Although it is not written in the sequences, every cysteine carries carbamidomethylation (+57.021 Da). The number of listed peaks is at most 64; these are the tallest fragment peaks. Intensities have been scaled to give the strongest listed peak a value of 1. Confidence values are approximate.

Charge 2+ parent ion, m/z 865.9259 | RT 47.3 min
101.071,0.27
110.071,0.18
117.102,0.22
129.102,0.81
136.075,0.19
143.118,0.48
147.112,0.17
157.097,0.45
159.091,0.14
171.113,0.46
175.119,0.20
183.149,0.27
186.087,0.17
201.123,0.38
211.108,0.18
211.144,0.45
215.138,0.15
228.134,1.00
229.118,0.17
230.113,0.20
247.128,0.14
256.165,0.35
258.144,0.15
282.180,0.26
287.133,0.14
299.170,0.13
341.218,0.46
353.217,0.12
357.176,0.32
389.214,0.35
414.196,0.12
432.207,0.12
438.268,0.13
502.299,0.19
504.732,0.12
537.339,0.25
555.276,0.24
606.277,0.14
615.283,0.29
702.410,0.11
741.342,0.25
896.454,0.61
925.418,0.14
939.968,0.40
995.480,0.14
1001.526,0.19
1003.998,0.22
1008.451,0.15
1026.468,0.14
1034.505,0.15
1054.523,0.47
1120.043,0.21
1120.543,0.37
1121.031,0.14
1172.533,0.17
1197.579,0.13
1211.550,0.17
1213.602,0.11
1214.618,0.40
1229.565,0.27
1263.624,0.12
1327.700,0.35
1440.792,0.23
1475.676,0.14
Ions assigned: {"y2 +LD": 247.128, "y4 +QG": 432.207, "y15": 1475.676, "b2 +GV": 157.097, "b3 +V": 256.165, "b4 +P": 353.217, "b6 +LA": 537.339, "y2-H2O": 229.118, "y4-H2O": 414.196, "a2": 129.102, "Q immonium": 101.071}
Candidate: GVVPLAGTDGETTTQGLD (confidence 0.85)
Modifications: none
Precursor mass error: +0.1 ppm
Intensity explained: 18%
Bonds covered: 6 of 17
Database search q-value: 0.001
Source protein: Fructose-bisphosphate aldolase C (ALDOC, P09972)
Position in protein: 112-129
Species: Homo sapiens
Peptide ends: one end was not made by the enzyme

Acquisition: The sample analysed here came from Homo sapiens. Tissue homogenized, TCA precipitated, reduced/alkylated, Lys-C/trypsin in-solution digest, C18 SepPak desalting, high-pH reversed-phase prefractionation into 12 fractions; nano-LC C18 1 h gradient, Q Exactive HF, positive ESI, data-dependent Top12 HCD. Conditions of this sample: material: right atrium biopsy; clinical group: mitral valve regurgitation; fraction: 4. Digestion of the proteins employed trypsin. Fragmentation method: HCD.